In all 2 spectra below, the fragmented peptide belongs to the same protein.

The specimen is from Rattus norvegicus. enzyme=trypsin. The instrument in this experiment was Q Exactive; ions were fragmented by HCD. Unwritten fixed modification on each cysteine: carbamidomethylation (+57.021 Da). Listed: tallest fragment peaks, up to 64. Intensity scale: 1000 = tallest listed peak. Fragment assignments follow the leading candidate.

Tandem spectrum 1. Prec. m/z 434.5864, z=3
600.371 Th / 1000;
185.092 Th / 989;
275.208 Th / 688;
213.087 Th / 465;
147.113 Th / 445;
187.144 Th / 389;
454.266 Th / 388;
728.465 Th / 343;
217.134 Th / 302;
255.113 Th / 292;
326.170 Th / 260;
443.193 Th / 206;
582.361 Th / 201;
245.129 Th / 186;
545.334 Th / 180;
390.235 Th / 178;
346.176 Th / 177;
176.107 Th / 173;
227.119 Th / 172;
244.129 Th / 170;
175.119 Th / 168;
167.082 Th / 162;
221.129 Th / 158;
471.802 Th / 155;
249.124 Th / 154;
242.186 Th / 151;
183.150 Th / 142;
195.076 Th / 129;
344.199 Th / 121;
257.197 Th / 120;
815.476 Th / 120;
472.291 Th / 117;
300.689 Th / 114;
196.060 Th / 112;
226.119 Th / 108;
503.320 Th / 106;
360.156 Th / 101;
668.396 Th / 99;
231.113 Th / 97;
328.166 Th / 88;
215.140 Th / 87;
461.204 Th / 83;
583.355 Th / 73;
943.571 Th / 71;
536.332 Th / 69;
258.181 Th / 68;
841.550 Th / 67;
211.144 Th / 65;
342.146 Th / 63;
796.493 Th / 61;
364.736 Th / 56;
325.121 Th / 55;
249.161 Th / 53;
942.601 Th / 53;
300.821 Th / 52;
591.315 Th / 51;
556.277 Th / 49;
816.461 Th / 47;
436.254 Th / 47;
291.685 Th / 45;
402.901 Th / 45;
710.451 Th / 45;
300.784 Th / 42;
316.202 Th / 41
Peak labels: 600.371 = y5, 185.092 = a2, 275.208 = y2, 213.087 = b2, 147.113 = y1, 187.144 = internal TI-CO, 454.266 = internal KPLD, 728.465 = y6, 217.134 = internal PF-CO, 326.170 = internal PLD, 443.193 = b4-H2O, 582.361 = y5-H2O, 245.129 = internal PF, 545.334 = y9^2, 390.235 = y3, 346.176 = internal PFT, 244.129 = internal DK, 221.129 = internal FT-CO, 471.802 = y8^2, 249.124 = internal FT, 242.186 = internal IK, 183.150 = internal PL-CO, 195.076 = b2-H2O, 257.197 = y2-H2O, 300.689 = y5^2, 503.320 = y4, 360.156 = b3, 231.113 = internal FT-H2O, 328.166 = internal PFT-H2O, 215.140 = internal TI, 461.204 = b4, 536.332 = y9-H2O^2, 258.181 = y2-NH3, 841.550 = y7, 211.144 = internal PL, 342.146 = b3-H2O, 364.736 = y6^2, 942.601 = y8, 556.277 = b5-H2O, 291.685 = y5-H2O^2, 710.451 = y6-H2O
Hits:
- DPFTIKPLDKK (prob. 99%)

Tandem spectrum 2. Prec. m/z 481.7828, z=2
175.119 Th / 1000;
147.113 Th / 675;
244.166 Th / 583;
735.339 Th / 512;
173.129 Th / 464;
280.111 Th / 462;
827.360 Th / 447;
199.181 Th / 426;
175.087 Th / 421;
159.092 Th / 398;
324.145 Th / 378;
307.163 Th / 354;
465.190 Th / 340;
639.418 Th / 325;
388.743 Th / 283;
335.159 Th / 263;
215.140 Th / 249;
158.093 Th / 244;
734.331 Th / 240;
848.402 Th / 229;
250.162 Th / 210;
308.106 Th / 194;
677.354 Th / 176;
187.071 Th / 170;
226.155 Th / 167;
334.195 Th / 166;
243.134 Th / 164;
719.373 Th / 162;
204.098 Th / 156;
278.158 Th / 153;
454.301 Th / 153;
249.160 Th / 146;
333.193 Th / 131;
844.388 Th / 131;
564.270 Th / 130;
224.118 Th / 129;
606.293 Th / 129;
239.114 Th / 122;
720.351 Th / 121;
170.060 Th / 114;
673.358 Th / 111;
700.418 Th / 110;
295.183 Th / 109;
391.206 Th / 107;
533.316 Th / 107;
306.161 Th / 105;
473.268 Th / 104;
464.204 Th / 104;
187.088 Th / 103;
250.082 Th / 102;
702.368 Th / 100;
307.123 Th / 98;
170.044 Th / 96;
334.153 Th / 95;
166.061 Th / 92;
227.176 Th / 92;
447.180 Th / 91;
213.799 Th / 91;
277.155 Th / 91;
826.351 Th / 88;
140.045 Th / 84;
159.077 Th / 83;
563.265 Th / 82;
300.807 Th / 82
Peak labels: 147.113 = y1, 244.166 = y2, 159.092 = imm W, 324.145 = b2, 639.418 = y6, 388.743 = y7^2, 226.155 = y2-H2O, 454.301 = y4, 473.268 = parent-NH3^2, 702.368 = b6-NH3
Hits:
- WHGKPLPK (prob. 98%)

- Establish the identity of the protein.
  Transketolase (Tkt, P50137).

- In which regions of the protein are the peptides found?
  WHGKPLPK (257-264), DPFTIKPLDKK (533-543).

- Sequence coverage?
  Of the 623 residues in the protein, the peptides cover 19, or 3%.